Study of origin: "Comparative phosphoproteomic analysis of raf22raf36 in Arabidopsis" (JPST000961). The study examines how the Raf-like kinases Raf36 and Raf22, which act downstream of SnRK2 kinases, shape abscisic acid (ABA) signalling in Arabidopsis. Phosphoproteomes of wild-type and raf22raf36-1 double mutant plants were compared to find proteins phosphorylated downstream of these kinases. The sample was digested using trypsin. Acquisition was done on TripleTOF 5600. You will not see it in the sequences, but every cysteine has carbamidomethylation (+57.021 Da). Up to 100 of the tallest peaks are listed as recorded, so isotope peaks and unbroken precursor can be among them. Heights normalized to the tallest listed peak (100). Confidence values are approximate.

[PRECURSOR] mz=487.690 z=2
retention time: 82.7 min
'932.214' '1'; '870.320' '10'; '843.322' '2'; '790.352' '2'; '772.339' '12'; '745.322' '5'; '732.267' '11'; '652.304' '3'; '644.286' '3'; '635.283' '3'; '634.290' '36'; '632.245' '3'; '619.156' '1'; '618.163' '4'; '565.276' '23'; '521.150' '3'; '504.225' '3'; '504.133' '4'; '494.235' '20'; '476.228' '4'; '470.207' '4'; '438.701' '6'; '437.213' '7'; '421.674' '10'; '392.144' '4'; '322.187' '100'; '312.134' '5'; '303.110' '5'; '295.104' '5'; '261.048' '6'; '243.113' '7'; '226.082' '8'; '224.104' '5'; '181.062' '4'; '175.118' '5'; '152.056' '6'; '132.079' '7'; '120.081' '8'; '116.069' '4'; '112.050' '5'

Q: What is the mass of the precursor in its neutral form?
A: 973.365 Da [(m/z − 1.00728) × 2].

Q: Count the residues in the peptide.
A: Residue count: 8.

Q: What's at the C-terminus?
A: It is arginine (R).

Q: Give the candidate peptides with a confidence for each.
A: NQS(ph)AGDFR
Estimated probability: 0.99
Not ruled out: -

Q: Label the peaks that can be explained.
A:
120.081 → imm F
175.118 → y1
226.082 → b2-NH3
243.113 → b2
312.134 → b3-H3PO4
322.187 → y2
437.213 → y3
438.701 → p-H3PO4 2+
476.228 → y4-H2O
494.235 → y4
565.276 → y5
634.290 → y6-H3PO4
732.267 → y6

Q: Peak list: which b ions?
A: b2.

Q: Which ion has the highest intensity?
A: m/z 322.187 is assigned as y2, that is, the last 2 residues (FR), charge 1+.

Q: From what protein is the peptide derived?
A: ADP-ribosylation factor GTPase-activating protein AGD7 (AGD7, O80925), residues 171 to 178; the same sequence is also encoded elsewhere (other genes: 1).

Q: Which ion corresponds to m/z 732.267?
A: m/z 732.267 is labelled y6, which refers to the last 6 residues (SAGDFR), charge 1+.